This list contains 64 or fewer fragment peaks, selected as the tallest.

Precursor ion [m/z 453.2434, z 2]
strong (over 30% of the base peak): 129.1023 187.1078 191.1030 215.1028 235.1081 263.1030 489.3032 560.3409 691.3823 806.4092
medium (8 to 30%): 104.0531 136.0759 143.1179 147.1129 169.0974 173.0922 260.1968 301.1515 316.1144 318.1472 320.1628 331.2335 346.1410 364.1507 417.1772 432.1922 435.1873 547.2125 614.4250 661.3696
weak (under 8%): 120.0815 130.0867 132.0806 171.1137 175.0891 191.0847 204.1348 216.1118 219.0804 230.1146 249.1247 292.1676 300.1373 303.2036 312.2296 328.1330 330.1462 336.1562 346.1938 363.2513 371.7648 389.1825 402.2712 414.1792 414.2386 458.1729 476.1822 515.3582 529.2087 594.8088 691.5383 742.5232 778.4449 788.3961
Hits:
  VDMASAAIK, 99%
Mods: none
Calculated mass: 904.4688 Da
Intensity explained: 49%
From protein: Riboflavin synthase (ribC, Q6M0T8)
Residues: 15-23
Precursor neutral mass: 904.472 Da
Residues the ladder does not order: none
Explained peaks:
147.11 y1
260.20 y2
331.23 y3
402.27 y4
489.30 y5
560.34 y6
691.38 y7
346.19 y7 2+
806.41 y8
215.10 b2
346.14 b3
417.18 b4
129.10 y1-H2O
130.09 y1-NH3
788.40 y8-H2O
328.13 b3-H2O
187.11 a2
318.15 a3
389.18 a4
230.11 internal-ASA
301.15 internal-ASAA
104.05 immonium M
Probably mixed in: YKVVLVGK (2+, m/z 453.30): y2 204.13, b2 292.17, y3 303.20, y5 515.36, y6 614.43, y7 742.52

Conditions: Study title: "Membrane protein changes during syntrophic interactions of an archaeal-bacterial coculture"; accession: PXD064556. The study's record names Nitratidesulfovibrio vulgaris str. Hildenborough and Methanococcus maripaludis S2. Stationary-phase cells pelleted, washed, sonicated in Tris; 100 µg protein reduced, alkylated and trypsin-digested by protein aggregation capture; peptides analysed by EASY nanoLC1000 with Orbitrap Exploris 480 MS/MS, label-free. Recorded for this sample: treatment: monoculture; material: whole cells; medium: CCMA medium, anaerobic, 37 °C; time: stationary phase. Digestion: trypsin. Mass spectrometer Orbitrap Exploris 480, fragmentation HCD.